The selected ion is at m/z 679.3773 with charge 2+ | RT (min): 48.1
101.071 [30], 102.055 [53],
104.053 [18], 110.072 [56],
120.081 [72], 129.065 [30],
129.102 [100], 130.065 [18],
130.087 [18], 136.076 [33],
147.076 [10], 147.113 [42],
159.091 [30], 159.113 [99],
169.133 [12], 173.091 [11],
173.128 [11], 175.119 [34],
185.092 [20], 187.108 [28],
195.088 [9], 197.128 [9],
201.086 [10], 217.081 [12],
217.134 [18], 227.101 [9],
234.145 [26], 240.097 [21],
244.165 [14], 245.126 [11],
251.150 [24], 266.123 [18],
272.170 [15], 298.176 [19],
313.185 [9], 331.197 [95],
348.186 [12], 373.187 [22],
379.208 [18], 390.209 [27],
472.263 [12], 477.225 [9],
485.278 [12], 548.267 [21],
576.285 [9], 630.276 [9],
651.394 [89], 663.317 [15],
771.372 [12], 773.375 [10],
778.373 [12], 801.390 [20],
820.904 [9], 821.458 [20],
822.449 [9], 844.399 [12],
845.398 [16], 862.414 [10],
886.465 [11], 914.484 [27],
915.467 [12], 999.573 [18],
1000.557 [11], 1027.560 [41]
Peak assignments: 147.113 = y1 +K, 234.145 = y2 +S, 331.197 = y3 +P, 999.573 = y9, 801.390 = b7, 914.484 = b8 +I, 1027.560 = b9 +I, 129.102 = y1-H2O, 130.087 = y1-NH3, 313.185 = y3-H2O, 102.055 = immonium E
ID: RVCEEIAIIPSK
Est. probability: 99%
Could also be: none in contention
Chemical formula: C59H104N16O18S | Bond coverage: 6 of 11 | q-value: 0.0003 | From protein: Small ribosomal subunit protein eS17 (RPS17, P08708) | Protein positions: 33-44 | Observed mass: 1356.740 Da | Order not shown by the fragments: R1-C3, E4-A7

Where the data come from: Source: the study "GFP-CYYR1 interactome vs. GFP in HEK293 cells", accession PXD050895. Organism(s): Homo sapiens. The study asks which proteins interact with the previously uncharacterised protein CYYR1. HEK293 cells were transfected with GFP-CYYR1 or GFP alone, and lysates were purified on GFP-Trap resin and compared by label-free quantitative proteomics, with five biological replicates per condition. Proteolysis: trypsin. Fragmentation by HCD; spectra measured on Q Exactive HF-X.